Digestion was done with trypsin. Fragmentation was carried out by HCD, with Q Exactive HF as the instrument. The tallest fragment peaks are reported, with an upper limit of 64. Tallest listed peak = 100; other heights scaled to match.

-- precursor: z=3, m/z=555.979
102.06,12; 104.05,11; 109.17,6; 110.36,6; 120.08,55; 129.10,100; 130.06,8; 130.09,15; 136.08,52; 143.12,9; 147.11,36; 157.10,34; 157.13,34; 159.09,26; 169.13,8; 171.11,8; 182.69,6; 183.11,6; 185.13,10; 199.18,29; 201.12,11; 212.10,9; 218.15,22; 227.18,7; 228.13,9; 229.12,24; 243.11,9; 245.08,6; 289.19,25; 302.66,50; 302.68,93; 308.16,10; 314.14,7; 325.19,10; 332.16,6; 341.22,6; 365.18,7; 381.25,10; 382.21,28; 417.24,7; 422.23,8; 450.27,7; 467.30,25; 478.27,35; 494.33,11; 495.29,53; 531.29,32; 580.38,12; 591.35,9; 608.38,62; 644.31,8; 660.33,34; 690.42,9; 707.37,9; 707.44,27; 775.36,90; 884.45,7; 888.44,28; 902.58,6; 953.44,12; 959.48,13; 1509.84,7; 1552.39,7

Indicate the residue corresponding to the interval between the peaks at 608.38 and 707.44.
The gap is 99.06, which matches valine (V), residue mass 99.07.

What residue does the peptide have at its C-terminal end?
Lysine, K.

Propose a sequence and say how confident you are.
NPLGLIVALDENQAAK, secure, 99%

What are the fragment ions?
147.11 y1, 218.15 y2, 289.19 y3, 417.24 y4, 531.29 y5, 660.33 y6, 775.36 y7, 888.44 y8, 959.48 y9, 212.10 b2, 325.19 b3, 382.21 b4, 495.29 b5, 608.38 b6, 707.44 b7, 129.10 y1-H2O, 130.09 y1-NH3, 201.12 y2-NH3, 308.16 b3-NH3, 365.18 b4-NH3, 478.27 b5-NH3, 591.35 b6-NH3, 690.42 b7-NH3, 467.30 a5, 580.38 a6, 143.12 LG-CO internal, 157.13 AL-CO internal, 171.11 LG internal, 185.13 AL internal, 199.18 LI-CO internal, 227.18 LI internal, 229.12 LD internal, 243.11 NQ internal, 245.08 DE internal, 314.14 NQA internal, 381.25 PLGL internal, 494.33 PLGLI internal, 102.06 imm. E

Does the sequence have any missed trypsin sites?
Missed sites: 0.

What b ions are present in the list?
b2, b3, b4, b5, b6 and b7.

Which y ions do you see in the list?
y1, y2, y3, y4, y5, y6, y7, y8 and y9.

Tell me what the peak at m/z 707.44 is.
m/z 707.44 is due to b7, that is, the first 7 residues (NPLGLIV), charge 1+.